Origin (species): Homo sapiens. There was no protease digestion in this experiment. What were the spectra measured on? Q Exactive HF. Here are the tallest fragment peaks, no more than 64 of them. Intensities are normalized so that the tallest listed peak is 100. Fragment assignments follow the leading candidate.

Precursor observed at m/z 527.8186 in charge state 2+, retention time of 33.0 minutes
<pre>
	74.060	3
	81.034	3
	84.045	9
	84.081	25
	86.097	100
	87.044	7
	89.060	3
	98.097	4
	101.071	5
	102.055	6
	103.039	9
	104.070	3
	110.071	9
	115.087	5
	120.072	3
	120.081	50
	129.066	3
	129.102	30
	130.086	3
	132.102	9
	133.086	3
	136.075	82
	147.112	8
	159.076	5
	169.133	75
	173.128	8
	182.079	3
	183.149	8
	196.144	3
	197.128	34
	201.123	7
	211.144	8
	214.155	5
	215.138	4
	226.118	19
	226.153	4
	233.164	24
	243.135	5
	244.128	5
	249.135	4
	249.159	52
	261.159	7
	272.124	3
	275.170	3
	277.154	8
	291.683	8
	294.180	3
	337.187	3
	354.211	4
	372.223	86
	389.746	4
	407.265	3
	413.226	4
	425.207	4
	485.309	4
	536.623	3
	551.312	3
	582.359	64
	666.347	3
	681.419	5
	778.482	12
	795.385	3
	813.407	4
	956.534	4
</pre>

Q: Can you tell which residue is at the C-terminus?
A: K (lysine).

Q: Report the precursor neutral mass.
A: Multiplying (m/z − 1.00728) by 2 gives a neutral mass of 1053.623 Da.

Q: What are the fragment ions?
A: y1 at 147.112 | y2 at 275.170 | y3 at 372.223 | y4 at 485.309 | y5 at 582.359 | y5++ at 291.683 | y7 at 778.482 | y7++ at 389.746 | b2 at 277.154 | y1-H2O at 129.102 | y1-NH3 at 130.086 | y3-H2O at 354.211 | a2 at 249.159 | internal-PV-CO at 169.133 | internal-LP-CO at 183.149 | internal-PV at 197.128 | internal-LP at 211.144 | internal-PQ at 226.118 | internal-PVP at 294.180 | internal-LPVP at 407.265 | imm Q-NH3 at 84.045 | imm K-NH3 at 84.081 | imm L/I at 86.097 | imm Q at 101.071 | imm Y at 136.075

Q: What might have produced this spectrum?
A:
1) YLPVPLPQK | 0.99

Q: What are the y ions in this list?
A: y1, y2, y3, y4, y5 and y7.

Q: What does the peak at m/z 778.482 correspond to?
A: The peak at m/z 778.482 belongs to y7, i.e. the last 7 residues (PVPLPQK), charge 1+.